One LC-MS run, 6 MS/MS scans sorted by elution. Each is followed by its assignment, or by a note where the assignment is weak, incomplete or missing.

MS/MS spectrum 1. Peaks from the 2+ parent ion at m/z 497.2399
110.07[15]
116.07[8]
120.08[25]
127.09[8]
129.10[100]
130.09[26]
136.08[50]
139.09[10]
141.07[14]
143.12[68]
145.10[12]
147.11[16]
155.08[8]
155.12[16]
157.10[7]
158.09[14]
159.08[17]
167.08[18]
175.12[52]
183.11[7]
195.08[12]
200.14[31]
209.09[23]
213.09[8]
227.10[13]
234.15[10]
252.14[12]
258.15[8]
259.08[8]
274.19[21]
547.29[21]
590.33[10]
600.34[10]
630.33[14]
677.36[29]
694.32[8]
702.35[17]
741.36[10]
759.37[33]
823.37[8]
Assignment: GIEM(+15.99)SE(+57.02)VR
Match confidence: favoured, 75%
Runners-up: none
What each peak is:
y1+: 175.12
y2+: 274.19
y4+: 547.29
y5+: 694.32
y6+: 823.37
y1-NH3+: 158.09
y5-CH4SO+: 630.33
y6-CH4SO+: 759.37
a2+: 143.12

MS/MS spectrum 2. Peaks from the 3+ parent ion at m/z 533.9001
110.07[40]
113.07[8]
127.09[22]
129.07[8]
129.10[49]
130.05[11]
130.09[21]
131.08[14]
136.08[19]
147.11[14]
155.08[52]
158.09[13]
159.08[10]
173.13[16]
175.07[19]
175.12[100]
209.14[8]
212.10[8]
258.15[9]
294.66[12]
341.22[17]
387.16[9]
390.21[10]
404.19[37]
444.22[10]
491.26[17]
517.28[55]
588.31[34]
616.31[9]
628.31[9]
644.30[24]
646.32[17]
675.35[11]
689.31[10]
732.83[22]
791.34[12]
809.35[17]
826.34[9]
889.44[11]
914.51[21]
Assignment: ASERAEM(+15.99)M(+31.99)ELNDR
Match confidence: probable, 90%
Runners-up: none
Mods: oxidation on M7 and dioxidation on M8 | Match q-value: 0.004 | Organism: Homo sapiens
What each peak is:
y1+: 175.12
y3+: 404.19
y4+: 517.28
y5+: 646.32
y6+: 809.35
b2+: 159.08
b4+: 444.22
b6+: 644.30
b7+: 791.34
y1-NH3+: 158.09
y3-NH3+: 387.16
y5-H2O+: 628.31
a2+: 131.08
a6+: 616.31

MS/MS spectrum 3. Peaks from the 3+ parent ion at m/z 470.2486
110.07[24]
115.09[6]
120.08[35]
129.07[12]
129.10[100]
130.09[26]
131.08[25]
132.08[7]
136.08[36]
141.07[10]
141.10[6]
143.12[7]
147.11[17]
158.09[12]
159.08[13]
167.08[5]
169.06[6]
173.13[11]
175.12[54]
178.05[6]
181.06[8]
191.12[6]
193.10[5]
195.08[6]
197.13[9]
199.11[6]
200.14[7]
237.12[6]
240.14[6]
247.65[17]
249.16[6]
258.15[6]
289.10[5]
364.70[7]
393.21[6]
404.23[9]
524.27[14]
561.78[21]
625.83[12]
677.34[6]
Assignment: SAKE(+57.02)EIAEYRR
Match confidence: uncertain, 40%
Runners-up: SAKEE(+57.02)IAEYRR [outside chance, 30%]
The fragments leave the site open.
What each peak is (first sequence):
y1+: 175.12
y3++: 247.65
y6++: 404.23
y8++: 561.78
y9++: 625.83
b2+: 159.08
b4++: 237.12
y1-NH3+: 158.09
y5-NH3+: 677.34
b2-H2O+: 141.07
a2+: 131.08
imm. Y: 136.08

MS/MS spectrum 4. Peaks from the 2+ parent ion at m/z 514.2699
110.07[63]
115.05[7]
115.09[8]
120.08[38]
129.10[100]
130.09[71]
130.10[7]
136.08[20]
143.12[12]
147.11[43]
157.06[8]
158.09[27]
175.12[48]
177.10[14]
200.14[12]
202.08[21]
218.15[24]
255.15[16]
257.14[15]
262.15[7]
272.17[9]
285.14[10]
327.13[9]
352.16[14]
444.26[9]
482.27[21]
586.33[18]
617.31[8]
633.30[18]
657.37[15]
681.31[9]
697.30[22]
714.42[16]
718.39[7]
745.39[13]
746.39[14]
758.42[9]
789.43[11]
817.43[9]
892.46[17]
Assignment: RFTM(+31.99)ELAK
Match confidence: uncertain, 40%
Runners-up: none
What each peak is:
y1+: 147.11
y2+: 218.15
b5+: 697.30
y1-H2O+: 129.10
y1-NH3+: 130.09
y2-H2O+: 200.14
imm. F: 120.08

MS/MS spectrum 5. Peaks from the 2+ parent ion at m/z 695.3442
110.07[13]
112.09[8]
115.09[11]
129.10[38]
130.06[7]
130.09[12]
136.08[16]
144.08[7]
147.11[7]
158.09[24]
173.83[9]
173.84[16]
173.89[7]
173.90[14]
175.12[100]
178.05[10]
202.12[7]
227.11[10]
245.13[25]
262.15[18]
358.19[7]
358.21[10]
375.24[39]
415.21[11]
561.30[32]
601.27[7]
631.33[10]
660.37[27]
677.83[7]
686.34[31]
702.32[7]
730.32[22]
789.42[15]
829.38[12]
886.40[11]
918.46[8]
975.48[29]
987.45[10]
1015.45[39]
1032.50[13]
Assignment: GGSRGE(+57.02)EVGELSR
Match confidence: uncertain, 45%
Runners-up: (+57.02)-GGSRGEEVGELSR [outside chance, 25%]
The fragments leave the site open.
What each peak is (first sequence):
y1+: 175.12
y2+: 262.15
y3+: 375.24
y5+: 561.30
y6+: 660.37
y7+: 789.42
y8+: 975.48
y9+: 1032.50
b4+: 358.19
b5+: 415.21
b6+: 601.27
b7+: 730.32
b8+: 829.38
b9+: 886.40
b10+: 1015.45
y1-NH3+: 158.09
y2-NH3+: 245.13
y3-NH3+: 358.21
a7+: 702.32
a10+: 987.45
precursor-H2O++: 686.34
imm. R-NH3: 112.09

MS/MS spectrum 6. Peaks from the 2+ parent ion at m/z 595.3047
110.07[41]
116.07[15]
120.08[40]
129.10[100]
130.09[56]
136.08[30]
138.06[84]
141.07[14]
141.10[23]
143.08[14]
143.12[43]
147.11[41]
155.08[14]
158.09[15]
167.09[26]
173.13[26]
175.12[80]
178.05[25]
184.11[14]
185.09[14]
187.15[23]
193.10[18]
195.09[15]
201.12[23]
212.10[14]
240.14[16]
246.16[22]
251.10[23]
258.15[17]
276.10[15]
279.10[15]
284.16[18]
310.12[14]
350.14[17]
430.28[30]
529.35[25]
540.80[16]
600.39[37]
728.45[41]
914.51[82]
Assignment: (+57.02)-AM(+15.99)GEQAVALAR
Match confidence: favoured, 70%
Runners-up: none
What each peak is:
y1+: 175.12
y2+: 246.16
y4+: 430.28
y5+: 529.35
y6+: 600.39
y7+: 728.45
y9+: 914.51
b2+: 276.10
y1-NH3+: 158.09
b2-CH4SO+: 212.10

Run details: Sample origin: Homo sapiens. The sample: material: post-mortem brain sections (striatum and midbrain, pooled); extract: streptavidin bead capture of BAR-biotinylated proteins. Enzyme: trypsin. Data were collected with HCD fragmentation on Orbitrap Fusion.